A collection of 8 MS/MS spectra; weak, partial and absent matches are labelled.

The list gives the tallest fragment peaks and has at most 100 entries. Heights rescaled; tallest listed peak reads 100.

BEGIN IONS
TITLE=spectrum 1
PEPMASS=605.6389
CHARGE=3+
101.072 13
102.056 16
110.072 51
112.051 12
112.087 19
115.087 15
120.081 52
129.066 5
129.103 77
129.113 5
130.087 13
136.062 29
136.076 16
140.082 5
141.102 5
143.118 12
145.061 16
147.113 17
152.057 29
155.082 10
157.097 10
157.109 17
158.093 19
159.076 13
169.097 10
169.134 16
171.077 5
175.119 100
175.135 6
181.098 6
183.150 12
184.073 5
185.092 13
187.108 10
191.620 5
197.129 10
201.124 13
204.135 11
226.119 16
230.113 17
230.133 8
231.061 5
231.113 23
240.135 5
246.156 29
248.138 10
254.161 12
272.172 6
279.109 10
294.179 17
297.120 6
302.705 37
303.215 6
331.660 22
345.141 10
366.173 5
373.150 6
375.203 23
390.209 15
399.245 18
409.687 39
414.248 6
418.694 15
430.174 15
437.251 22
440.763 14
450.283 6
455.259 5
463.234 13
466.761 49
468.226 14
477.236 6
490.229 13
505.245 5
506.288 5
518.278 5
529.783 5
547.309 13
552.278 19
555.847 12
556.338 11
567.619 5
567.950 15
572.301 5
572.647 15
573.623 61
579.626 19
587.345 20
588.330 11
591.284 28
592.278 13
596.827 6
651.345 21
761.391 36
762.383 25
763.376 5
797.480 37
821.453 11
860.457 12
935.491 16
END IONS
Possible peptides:
- RRS[+79.9663]VTSSVVGLSNGSAR via the M+2 peak (35%)
- RRSVTSS[+79.9663]VVGLSNGSAR via the M+2 peak (20%)
- RRSVTS[+79.9663]SVVGLSNGSAR via the M+2 peak (15%)
- RRSVT[+79.9663]SSVVGLSNGSAR via the M+2 peak (10%)
- none of these (20%)
The site of the modification is ambiguous.
Measured neutral mass: 1813.895 Da (M+2 peak)
Peak labels for the first candidate: 112.087 Imm-R-17; 129.113 a1; 157.109 b2^2+; 158.093 y1-17; 175.119 y1; 191.620 b3-98^2+; 246.156 y2; 331.660 b5-18^2+; 390.209 y4; 418.694 b7-18^2+; 468.226 b8-18^2+; 477.236 b8^2+; 506.288 b10-98^2+; 591.284 y6; 761.391 y8; 860.457 y9

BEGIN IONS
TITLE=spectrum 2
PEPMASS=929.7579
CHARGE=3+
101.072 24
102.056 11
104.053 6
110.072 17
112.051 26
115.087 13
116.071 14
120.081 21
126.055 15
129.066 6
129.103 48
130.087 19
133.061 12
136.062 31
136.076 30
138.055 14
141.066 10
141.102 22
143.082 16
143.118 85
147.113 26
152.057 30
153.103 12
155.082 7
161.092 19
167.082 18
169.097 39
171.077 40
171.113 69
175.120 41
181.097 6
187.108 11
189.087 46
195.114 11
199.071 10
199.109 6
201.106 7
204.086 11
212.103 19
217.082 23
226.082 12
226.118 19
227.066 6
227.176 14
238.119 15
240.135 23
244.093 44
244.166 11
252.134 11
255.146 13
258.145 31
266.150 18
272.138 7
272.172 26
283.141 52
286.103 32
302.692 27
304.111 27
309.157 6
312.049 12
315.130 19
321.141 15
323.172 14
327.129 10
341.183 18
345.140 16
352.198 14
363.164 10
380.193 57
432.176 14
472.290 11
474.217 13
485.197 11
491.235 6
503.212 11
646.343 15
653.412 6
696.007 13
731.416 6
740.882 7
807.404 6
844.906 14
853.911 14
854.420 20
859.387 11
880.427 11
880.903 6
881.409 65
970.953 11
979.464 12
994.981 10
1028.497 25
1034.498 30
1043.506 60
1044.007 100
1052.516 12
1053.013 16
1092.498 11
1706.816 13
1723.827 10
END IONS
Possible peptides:
- AVSTDQPPANPMFATS[+79.9663]NSSRPTTAEK via the M+2 peak (30%)
- AVSTDQPPANPMFAT[+79.9663]SNSSRPTTAEK via the M+2 peak (20%)
- AVSTDQPPANPMFATSNSS[+79.9663]RPTTAEK via the M+2 peak (20%)
- AVSTDQPPANPMFATSNS[+79.9663]SRPTTAEK via the M+2 peak (15%)
- none of these (15%)
The site of the modification is ambiguous.
Measured neutral mass: 2786.252 Da (M+2 peak)
Peak labels for the first candidate: 101.072 Imm-Q; 102.056 Imm-E; 104.053 Imm-M; 120.081 Imm-F; 129.103 y1-18; 130.087 y1-17; 143.118 a2; 147.113 y1; 153.103 b2-18; 171.113 b2; 240.135 b3-18; 258.145 b3; 266.150 internal PPA; 283.141 internal PAN; 323.172 internal QPP; 327.129 internal TDQ-18; 341.183 b4-18; 345.140 internal TDQ; 380.193 internal PPAN; 432.176 internal STDQ; 474.217 b5; 646.343 y6; 853.911 y16-98^2+; 854.420 y16-98^2+ 13C; 994.981 y19-98^2+; 1043.506 y20-98^2+; 1044.007 y20-98^2+ 13C; 1092.498 y20^2+; 1706.816 y16-98

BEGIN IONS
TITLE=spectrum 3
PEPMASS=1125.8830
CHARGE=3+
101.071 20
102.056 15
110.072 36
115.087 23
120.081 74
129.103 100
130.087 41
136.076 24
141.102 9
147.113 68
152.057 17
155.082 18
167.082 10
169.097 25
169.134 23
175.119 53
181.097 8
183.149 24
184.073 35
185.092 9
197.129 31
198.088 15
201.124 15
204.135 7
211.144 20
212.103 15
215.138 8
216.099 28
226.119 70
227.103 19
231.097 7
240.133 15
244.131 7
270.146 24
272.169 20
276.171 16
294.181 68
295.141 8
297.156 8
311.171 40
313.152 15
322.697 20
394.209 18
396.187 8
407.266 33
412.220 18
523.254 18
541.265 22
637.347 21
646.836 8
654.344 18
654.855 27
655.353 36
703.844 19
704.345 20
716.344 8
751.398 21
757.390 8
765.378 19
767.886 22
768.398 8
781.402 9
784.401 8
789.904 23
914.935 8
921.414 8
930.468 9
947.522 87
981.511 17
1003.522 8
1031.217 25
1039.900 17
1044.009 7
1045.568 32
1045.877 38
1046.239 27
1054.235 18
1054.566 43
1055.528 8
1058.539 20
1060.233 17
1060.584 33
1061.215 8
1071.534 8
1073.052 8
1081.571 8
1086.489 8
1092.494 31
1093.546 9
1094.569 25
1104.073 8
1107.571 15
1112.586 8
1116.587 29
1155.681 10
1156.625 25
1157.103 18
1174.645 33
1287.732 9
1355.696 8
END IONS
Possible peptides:
- S[+79.9663]SLPQST[+79.9663]PGRTSRGTTAELLGAVPVNTELFK via the M+1 peak (35%)
- S[+79.9663]SLPQS[+79.9663]TPGRTSRGTTAELLGAVPVNTELFK via the M+1 peak (15%)
- S[+79.9663]SLPQSTPGRTSRGTT[+79.9663]AELLGAVPVNTELFK via the M+1 peak (10%)
- S[+79.9663]SLPQSTPGRTS[+79.9663]RGTTAELLGAVPVNTELFK via the M+1 peak (10%)
- none of these (30%)
The site of the modification is ambiguous.
Measured neutral mass: 3374.627 Da (M+1 peak)
Peak labels for the first candidate: 101.071 Imm-Q; 102.056 Imm-E; 120.081 Imm-F; 129.103 y1-18; 130.087 y1-17; 147.113 y1; 204.135 y3^2+; 270.146 b3-98; 276.171 y2-18; 294.181 y2; 295.141 internal PQS-18; 311.171 internal PVN; 313.152 internal PQS; 407.266 y3; 412.220 internal PVNT; 541.265 internal PVNTE; 637.347 y5; 654.344 internal PVNTEL; 655.353 internal PVNTEL 13C; 751.398 y6; 947.522 y8; 1092.494 b20-17^2+; 1156.625 y11-18; 1174.645 y11; 1287.732 y12

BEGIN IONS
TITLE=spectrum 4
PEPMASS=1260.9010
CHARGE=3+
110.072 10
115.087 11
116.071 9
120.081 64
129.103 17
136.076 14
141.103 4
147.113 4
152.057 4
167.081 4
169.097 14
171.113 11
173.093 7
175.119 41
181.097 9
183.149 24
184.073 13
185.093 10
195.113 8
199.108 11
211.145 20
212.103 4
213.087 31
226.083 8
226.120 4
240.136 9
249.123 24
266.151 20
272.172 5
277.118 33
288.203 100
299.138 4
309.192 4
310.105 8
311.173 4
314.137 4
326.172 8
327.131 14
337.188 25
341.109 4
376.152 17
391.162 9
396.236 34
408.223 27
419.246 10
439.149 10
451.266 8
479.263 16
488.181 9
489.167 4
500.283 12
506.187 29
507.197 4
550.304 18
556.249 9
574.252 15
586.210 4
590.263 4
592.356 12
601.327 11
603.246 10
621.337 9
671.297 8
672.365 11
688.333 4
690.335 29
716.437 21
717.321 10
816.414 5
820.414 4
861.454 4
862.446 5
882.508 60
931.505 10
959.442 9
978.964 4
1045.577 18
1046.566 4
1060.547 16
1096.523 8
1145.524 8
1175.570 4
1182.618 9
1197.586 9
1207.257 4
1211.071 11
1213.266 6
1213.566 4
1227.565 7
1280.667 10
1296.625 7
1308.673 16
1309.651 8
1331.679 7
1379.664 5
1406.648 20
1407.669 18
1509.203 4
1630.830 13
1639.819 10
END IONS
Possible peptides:
- FENDPLPDYPTPTDELDT[+79.9663]PTQMHYPIATPDLR via the M+1 peak (40%)
- FENDPLPDYPT[+79.9663]PTDELDTPTQMHYPIATPDLR via the M+1 peak (35%)
- FENDPLPDYPTPT[+79.9663]DELDTPTQMHYPIATPDLR via the M+1 peak (10%)
- FENDPLPDY[+79.9663]PTPTDELDTPTQMHYPIATPDLR via the M+1 peak (5%)
The site of the modification is ambiguous.
Measured neutral mass: 3779.681 Da (M+1 peak)
Peak labels for the first candidate: 110.072 Imm-H; 120.081 Imm-F; 136.076 Imm-Y; 175.119 y1; 249.123 a2; 277.118 b2; 288.203 y2; 314.137 internal PTD; 326.172 internal DPL; 327.131 internal NDP; 376.152 internal PDY; 391.162 b3; 488.181 b4-18; 489.167 b4-17; 500.283 y4; 506.187 b4; 574.252 internal PDYPT; 586.210 b5-17; 601.327 y5; 603.246 b5; 672.365 y6; 820.414 y14^2+; 882.508 y8; 959.442 y16-18^2+; 1045.577 y9; 1182.618 y10; 1296.625 y11-17; 1639.819 y14

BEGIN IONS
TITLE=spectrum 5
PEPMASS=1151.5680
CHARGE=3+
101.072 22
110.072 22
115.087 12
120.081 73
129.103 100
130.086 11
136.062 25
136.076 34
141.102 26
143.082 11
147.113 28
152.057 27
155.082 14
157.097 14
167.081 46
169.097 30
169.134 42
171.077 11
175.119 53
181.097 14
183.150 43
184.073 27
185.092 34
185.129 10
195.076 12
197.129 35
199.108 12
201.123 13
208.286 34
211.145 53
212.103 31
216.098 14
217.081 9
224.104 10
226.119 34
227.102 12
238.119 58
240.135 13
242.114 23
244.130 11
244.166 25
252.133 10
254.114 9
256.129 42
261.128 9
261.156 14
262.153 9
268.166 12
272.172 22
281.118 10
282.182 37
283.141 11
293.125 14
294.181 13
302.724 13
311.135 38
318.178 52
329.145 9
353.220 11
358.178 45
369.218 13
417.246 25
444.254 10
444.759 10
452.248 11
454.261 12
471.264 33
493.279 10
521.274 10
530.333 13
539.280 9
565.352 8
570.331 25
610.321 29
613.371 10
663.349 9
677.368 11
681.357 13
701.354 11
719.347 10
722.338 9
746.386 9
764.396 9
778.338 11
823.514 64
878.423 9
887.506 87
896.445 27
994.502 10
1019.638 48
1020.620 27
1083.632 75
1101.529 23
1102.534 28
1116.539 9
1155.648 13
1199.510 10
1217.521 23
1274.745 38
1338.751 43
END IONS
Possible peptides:
- VKESTSS[+79.9663]PSAYPGSSPLAATNPSAPVPIM[+15.9949]LVGNK via the M+2 peak (30%)
- VKESTSSPS[+79.9663]AYPGSSPLAATNPSAPVPIM[+15.9949]LVGNK via the M+2 peak (20%)
- VKESTSSPSAY[+79.9663]PGSSPLAATNPSAPVPIM[+15.9949]LVGNK via the M+2 peak (15%)
- VKESTS[+79.9663]SPSAYPGSSPLAATNPSAPVPIM[+15.9949]LVGNK via the M+2 peak (10%)
- none of these (25%)
The site of the modification is ambiguous.
Measured neutral mass: 3451.682 Da (M+2 peak)
Peak labels for the first candidate: 129.103 y1-18; 130.086 y1-17; 136.076 Imm-Y; 147.113 y1; 211.145 b2-17; 224.104 internal PGS-18; 238.119 internal PSA-18; 242.114 internal PGS; 244.130 y2-17; 256.129 internal PSA; 261.156 y2; 268.166 internal APV; 282.182 internal PLA; 294.181 internal PVP; 318.178 y3; 329.145 internal PGSS; 353.220 internal PLAA; 358.178 internal PIM[+15.9949]; 369.218 internal SPLA; 417.246 y4; 444.254 b4; 471.264 internal PIM[+15.9949]L; 530.333 y5; 570.331 internal PIM[+15.9949]LV; 613.371 y6-64; 677.368 y6; 701.354 b7-98; 887.506 y8; 1083.632 y10; 1199.510 b11-18; 1217.521 b11; 1274.745 y13-64; 1338.751 y13

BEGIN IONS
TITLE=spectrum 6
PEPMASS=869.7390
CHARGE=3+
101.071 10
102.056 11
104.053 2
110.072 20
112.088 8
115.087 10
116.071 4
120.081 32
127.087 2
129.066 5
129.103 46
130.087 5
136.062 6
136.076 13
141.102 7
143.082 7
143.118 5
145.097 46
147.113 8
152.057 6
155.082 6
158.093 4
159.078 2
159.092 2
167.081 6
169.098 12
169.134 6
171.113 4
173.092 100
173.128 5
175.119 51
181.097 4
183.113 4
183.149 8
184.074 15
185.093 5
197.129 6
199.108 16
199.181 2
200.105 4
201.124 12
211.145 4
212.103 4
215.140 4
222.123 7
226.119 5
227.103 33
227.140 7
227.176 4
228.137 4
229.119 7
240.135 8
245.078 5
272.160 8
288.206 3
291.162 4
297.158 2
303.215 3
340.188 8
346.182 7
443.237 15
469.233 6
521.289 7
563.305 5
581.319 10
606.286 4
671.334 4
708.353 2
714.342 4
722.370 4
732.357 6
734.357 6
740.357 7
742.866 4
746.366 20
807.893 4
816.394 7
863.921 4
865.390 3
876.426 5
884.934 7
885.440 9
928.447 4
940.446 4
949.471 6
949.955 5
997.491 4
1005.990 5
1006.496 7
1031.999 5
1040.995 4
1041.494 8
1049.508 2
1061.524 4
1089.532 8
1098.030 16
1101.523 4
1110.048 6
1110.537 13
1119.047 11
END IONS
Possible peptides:
- TAVPEIEHFS[+79.9663]ISRESFDSYRR via the M+1 peak (75%)
- TAVPEIEHFSISRES[+79.9663]FDSYRR via the M+1 peak (15%)
- TAVPEIEHFSIS[+79.9663]RESFDSYRR via the M+1 peak (10%)
The site of the modification is ambiguous.
Measured neutral mass: 2606.195 Da (M+1 peak)
Peak labels for the first candidate: 102.056 Imm-E; 110.072 Imm-H; 112.088 Imm-R-17; 120.081 Imm-F; 136.076 Imm-Y; 143.118 internal AV-28; 145.097 a2; 155.082 b2-18; 158.093 y1-17; 169.134 internal VP-28; 171.113 internal AV; 173.092 b2; 173.128 internal IS-28; 175.119 y1; 183.113 internal IS-18; 197.129 internal VP; 199.108 internal PE-28; 201.124 internal IS; 227.103 internal PE; 272.160 b3; 291.162 y4^2+; 340.188 internal PEI; 469.233 internal PEIE; 563.305 y4-18; 581.319 y4; 606.286 internal PEIEH; 708.353 y11^2+; 722.370 b7-18; 742.866 y12-98^2+; 816.394 y13-98^2+; 865.390 y13^2+; 884.934 y14-98^2+; 885.440 y14-98^2+ 13C; 1005.990 y16-98^2+; 1006.496 b9-18; 1119.047 y18-98^2+

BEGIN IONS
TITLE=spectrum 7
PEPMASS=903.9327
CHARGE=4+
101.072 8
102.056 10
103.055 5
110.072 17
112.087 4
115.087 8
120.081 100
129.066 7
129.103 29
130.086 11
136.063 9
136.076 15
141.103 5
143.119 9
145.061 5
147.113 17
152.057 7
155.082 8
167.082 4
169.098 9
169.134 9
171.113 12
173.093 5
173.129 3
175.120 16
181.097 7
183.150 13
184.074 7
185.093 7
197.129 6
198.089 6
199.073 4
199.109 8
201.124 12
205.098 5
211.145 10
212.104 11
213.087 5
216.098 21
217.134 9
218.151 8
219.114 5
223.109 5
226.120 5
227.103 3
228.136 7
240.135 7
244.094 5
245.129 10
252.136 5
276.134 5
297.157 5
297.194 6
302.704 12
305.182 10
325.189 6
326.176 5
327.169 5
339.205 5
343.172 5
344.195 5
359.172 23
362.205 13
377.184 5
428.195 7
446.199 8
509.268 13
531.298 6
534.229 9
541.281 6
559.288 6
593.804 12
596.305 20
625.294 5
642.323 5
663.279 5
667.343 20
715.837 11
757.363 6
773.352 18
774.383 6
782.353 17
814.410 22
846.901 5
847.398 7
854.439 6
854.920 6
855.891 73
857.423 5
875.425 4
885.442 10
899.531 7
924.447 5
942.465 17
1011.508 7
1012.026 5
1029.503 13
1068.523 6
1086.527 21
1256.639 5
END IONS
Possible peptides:
- TNPFNSITTPGGLVS[+79.9663]PTAGASSAFGLGSGAFASFGSAK via the M+1 peak (60%)
- TNPFNSITT[+79.9663]PGGLVSPTAGASSAFGLGSGAFASFGSAK via the M+1 peak (20%)
- none of these (20%)
The site of the modification is ambiguous.
Measured neutral mass: 3611.702 Da (M+1 peak)
Peak labels for the first candidate: 120.081 Imm-F; 129.103 y1-18; 130.086 y1-17; 147.113 y1; 173.093 y4-17^2+; 198.089 b2-18; 199.073 b2-17; 201.124 y2-17; 212.104 internal PGG; 216.098 b2; 218.151 y2; 228.136 internal GGL; 276.134 internal AFG; 305.182 y3; 325.189 internal PGGL; 327.169 internal PTAG; 344.195 y4-18; 359.172 internal NPF; 362.205 y4; 377.184 internal AFAS; 509.268 y5; 559.288 internal PFNSI; 596.305 y6; 667.343 y7; 757.363 b7-17; 774.383 b7; 814.410 y8; 857.423 b8-18; 875.425 b8; 885.442 y9; 924.447 y21^2+; 942.465 y10; 1011.508 y11-18; 1029.503 y11; 1068.523 y12-18; 1086.527 y12; 1256.639 y14

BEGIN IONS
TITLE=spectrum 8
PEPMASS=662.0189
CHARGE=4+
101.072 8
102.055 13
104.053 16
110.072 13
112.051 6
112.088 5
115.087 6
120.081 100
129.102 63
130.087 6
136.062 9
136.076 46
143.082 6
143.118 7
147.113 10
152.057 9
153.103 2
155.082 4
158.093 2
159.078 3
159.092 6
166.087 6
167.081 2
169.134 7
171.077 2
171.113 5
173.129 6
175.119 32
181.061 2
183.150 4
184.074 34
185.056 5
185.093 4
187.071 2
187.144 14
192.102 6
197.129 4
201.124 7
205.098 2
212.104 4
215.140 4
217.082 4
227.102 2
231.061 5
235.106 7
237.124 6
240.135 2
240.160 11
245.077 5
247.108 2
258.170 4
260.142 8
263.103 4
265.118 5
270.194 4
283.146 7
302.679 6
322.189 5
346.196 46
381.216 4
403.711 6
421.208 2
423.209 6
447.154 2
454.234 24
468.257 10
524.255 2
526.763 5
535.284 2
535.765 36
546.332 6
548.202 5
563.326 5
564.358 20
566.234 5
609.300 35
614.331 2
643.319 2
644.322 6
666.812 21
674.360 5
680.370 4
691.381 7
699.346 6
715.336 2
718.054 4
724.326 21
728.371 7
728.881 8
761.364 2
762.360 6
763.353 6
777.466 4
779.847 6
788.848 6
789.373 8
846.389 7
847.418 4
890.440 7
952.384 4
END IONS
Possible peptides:
- MKYTFS[+79.9663]DDEDDFYTDSTATRR via the M+1 peak (90%)
- MKYT[+79.9663]FSDDEDDFYTDSTATRR via the M+1 peak (10%)
The site of the modification is ambiguous.
PTMs: phosphorylation on S6 | Molecular formula: C109H159N28O45PS | Intensity explained: 53% | Measured neutral mass: 2644.046 Da (M+1 peak) | Residues whose order the peaks leave open: M1-K2, F5-D8, T17-R20
Peak labels for the first candidate: 102.055 Imm-E; 104.053 Imm-M; 112.088 Imm-R-17; 120.081 Imm-F; 136.076 Imm-Y; 158.093 y1-17; 175.119 y1; 212.104 b3^2+; 217.082 internal TD; 231.061 internal DD; 235.106 internal DF-28; 237.124 internal YT-28; 245.077 internal DE; 247.108 internal YT-18; 260.142 b2; 263.103 internal DF; 265.118 internal YT; 302.679 y5^2+; 346.196 y6^2+; 403.711 y7^2+; 423.209 b3; 454.234 y8^2+; 524.255 b4; 526.763 y9-18^2+; 535.765 y9^2+; 609.300 y10^2+; 666.812 y11^2+; 674.360 y6-17; 691.381 y6; 724.326 y12^2+; 779.847 y13-18^2+; 788.848 y13^2+; 890.440 y8-17

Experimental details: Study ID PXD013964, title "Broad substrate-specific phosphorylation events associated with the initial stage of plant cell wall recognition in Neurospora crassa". Sample species: Neurospora crassa. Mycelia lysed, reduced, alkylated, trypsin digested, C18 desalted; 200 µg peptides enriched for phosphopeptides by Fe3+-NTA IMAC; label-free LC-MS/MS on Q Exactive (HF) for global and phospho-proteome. Proteins were subjected to digestion with trypsin.